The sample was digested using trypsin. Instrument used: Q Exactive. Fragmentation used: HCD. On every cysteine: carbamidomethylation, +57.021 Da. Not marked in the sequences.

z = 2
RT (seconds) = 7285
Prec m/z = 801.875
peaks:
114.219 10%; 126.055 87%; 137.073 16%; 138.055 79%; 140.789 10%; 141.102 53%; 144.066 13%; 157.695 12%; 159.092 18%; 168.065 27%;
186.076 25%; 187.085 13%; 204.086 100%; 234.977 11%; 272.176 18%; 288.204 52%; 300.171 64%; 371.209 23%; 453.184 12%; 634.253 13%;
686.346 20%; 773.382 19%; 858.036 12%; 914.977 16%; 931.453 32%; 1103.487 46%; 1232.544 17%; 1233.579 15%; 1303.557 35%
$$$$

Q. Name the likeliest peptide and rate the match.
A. LWAEGDGTSPDADLR (99%)

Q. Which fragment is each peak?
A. 300.171 b2 | 288.204 y2 | 1103.487 y11 | 931.453 y9 | 371.209 b3 | 686.346 y6 | 773.382 y7 | 159.092 Imm-W | 272.176 a2 | 1232.544 y12

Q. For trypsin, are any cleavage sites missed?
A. Missed cleavages: none.

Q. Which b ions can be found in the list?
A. b2 and b3.

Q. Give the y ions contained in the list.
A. y2, y6, y7, y9, y11 and y12.